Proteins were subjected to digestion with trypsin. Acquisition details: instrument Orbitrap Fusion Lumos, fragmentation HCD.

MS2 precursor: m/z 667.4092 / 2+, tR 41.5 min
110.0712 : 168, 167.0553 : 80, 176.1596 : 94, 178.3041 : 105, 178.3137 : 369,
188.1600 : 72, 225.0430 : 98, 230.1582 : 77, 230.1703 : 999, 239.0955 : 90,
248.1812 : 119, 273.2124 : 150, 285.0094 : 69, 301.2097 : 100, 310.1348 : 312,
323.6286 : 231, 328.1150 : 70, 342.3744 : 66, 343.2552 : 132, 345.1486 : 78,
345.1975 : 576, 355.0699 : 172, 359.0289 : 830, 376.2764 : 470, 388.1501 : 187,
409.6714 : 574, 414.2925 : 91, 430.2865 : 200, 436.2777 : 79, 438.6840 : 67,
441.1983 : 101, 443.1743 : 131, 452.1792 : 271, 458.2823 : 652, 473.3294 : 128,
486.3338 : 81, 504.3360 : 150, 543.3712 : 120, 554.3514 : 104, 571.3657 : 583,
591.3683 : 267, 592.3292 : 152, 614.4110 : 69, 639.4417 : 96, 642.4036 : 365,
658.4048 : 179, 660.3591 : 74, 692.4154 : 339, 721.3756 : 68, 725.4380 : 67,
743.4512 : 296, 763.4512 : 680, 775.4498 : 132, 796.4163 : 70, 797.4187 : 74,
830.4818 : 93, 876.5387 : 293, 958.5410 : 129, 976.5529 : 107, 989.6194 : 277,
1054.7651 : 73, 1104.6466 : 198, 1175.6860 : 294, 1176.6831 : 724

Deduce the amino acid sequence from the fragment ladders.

Charge 2+ and m/z 667.4092 put the neutral mass of the precursor at 1332.804 Da.

y series, C-terminal end first, starting from the mass of water plus a proton (19.018):
y1 376.2764: +357.2586 = K(+229.16)
y2 504.3360: +128.0596 = Q
y3 591.3683: +87.0323 = S
y4 692.4154: +101.0471 = T
y5 763.4512: +71.0358 = A
y6 876.5387: +113.0875 = L/I
y7 989.6194: +113.0807 = L/I
Gap from the last y ion to MH+: 344.19 = D with the terminal +229.16

b ladder as read from the N-terminus, with a proton (1.007) as the base:
b1 345.1975: +344.1902 = D with the terminal +229.16
b2 458.2823: +113.0848 = L/I
b3 571.3657: +113.0834 = L/I
b4 642.4036: +71.0379 = A
b5 743.4512: +101.0476 = T
b6 830.4818: +87.0306 = S
b7 958.5410: +128.0592 = Q
MH+ - H2O - last b ion: 357.26 = K(+229.16)

The matching peptide is [TMT6plex]-DLIATSQK[TMT6plex]; 1332.802 Da is its calculated mass. The mass differences alone cannot distinguish L from I.

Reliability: 0.99
Peak labels: cleaved tag (230.1703), b1 (345.1975), y1 (376.2764), a2 (430.2865), b2 (458.2823), y2 (504.3360), a3 (543.3712), b3 (571.3657), y3 (591.3683), a4 (614.4110), b4 (642.4036), prec-H2O 2+ (658.4048), y4 (692.4154), b5-H2O (725.4380), b5 (743.4512), y5 (763.4512), b6 (830.4818), y6 (876.5387), b7 (958.5410), y7 (989.6194)